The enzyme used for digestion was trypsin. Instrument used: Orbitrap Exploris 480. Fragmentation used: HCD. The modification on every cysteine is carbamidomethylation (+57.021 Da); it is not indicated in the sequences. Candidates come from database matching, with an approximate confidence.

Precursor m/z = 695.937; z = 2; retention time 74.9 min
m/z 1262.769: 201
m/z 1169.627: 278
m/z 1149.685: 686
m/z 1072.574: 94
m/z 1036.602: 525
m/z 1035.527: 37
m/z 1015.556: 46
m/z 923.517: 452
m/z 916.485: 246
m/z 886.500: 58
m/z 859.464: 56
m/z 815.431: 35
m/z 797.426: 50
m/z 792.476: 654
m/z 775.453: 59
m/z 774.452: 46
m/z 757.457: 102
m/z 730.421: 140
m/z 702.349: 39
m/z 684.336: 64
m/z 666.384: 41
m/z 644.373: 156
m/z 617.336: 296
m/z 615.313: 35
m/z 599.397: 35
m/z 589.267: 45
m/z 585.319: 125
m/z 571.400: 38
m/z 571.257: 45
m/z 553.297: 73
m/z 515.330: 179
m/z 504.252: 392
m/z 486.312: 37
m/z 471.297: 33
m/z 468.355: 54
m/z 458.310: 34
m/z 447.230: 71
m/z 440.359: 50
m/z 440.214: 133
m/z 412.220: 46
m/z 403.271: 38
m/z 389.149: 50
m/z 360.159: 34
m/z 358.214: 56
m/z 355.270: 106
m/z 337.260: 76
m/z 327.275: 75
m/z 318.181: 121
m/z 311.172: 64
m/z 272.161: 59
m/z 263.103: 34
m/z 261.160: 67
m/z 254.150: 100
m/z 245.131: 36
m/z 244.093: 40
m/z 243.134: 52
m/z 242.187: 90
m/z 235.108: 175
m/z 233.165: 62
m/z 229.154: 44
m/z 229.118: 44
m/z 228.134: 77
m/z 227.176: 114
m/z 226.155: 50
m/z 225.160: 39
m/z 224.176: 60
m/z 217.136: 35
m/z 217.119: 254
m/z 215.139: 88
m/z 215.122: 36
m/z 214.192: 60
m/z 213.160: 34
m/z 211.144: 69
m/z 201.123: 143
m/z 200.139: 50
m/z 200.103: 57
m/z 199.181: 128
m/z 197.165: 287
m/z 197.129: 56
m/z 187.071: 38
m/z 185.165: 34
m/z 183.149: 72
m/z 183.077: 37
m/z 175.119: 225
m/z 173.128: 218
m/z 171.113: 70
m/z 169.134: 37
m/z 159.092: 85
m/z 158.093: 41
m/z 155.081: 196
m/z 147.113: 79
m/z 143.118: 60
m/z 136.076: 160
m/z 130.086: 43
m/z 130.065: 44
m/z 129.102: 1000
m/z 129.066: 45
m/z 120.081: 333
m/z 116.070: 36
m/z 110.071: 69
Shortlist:
#1 KIIIMPLFLFR 0.99
Intensity explained: 34% | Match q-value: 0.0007 | Measured neutral mass: 1389.859 Da
Fragment assignments:
ion	m/z
y9	1149.69
y6	792.48
y8	1036.60
y7	923.52
imm F	120.08
y1	175.12
y10	1262.77
b3	355.27
b2	242.19
b3-H2O	337.26
a3	327.28
a2	214.19
b2-H2O	224.18
y6-NH3	775.45
internal-IIM	358.21
b4	468.36
a4	440.36
y1-NH3	158.09
b2-NH3	225.16
a5	571.40
b5	599.40
internal-IIIM	471.30
Probably co-isolated: TVAAMDLLVPGVGEIIGGSQR (3+, m/z 695.05): b2 201.12, b3 272.16, y4 447.23, y5 504.25, b6 589.27, y6 617.34, b7 702.35, y7 730.42, b8 815.43, y8 859.46, y9 916.49, y10 1015.56, y11 1072.57, y12 1169.63